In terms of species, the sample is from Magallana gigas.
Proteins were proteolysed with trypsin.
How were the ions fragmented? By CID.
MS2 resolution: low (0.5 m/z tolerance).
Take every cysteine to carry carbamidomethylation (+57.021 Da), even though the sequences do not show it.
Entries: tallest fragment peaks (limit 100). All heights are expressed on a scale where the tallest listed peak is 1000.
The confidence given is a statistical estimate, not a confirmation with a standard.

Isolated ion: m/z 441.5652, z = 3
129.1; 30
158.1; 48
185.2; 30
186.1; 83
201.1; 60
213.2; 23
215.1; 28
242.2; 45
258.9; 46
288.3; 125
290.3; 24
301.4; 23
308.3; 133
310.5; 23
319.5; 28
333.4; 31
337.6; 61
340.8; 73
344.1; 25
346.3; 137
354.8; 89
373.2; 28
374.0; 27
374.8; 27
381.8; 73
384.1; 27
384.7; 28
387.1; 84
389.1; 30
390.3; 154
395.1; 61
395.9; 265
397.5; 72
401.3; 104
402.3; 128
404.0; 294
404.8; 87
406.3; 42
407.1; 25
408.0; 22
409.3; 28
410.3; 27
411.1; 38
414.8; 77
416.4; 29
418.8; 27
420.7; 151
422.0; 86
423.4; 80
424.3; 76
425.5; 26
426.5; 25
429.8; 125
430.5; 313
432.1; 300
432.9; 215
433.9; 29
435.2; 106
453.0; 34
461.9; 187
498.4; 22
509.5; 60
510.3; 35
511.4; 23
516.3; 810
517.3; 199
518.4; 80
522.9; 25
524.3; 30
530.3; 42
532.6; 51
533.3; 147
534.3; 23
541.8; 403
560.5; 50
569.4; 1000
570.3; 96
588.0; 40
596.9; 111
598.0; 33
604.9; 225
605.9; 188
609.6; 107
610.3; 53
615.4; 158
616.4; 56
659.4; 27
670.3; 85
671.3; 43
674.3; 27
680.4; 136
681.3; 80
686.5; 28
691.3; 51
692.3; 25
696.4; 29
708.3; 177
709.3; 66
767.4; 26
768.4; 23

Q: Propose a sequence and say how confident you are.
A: NAAHDQAVDIIR (very strong, 99%)

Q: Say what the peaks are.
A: y2 at 288.3, y3 at 401.3, y4 at 516.3, y5 at 615.4, y5^2 at 308.3, y6 at 686.5, y10^2 at 569.4, y11^2 at 604.9, b2 at 186.1, b7 at 708.3, b7^2 at 354.8, b9^2 at 461.9, b8^2 or y11^3 at 404.0, y4 isotope at 517.3, y5 isotope at 616.4, b7 isotope at 709.3

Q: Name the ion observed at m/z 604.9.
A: The peak at m/z 604.9 is assigned to y11^2, which represents the last 11 residues (AAHDQAVDIIR), charge 2+.

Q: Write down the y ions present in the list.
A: y2, y3, y4, y5, y6, y10 and y11.

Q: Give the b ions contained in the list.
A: b2, b7 and b9.